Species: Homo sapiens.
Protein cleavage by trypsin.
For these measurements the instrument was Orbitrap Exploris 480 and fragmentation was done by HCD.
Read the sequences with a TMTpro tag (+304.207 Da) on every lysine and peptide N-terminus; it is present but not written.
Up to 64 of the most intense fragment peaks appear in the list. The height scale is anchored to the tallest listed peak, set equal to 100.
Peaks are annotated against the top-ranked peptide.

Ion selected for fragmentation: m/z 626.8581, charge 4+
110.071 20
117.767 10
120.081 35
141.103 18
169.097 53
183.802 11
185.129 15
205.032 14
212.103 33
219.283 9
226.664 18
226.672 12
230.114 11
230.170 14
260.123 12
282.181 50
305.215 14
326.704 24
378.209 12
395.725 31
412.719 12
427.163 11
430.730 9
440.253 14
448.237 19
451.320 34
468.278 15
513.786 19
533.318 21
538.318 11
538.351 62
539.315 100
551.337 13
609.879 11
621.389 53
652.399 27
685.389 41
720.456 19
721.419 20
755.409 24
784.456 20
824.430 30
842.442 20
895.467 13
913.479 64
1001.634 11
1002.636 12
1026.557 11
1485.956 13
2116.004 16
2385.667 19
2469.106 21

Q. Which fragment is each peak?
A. int PA-CO at 141.103 | int PA at 169.097 | int AI at 185.129 | int AAS-H2O at 212.103 | int AAS at 230.114 | int ALP at 282.181 | intact tag at 305.215 | y1+ at 451.320 | b1+ at 468.278 | y7++ at 533.318 | y2+ at 538.351 | b2+ at 539.315 | y3-CH4SO+ at 621.389 | b3+ at 652.399 | y3+ at 685.389 | y4-CH4SO+ at 720.456 | b4+ at 755.409 | y4+ at 784.456 | b5-H2O+ at 824.430 | b5+ at 842.442 | b6-H2O+ at 895.467 | b6+ at 913.479 | y7-CH4SO+ at 1001.634 | y7-CH4SO+ isotope at 1002.636 | b7+ at 1026.557

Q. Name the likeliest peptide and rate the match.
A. YAICSALAASALPALVM[Oxidation]SK
Match probability: 99%

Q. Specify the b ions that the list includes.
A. b1, b2, b3, b4, b5, b6 and b7.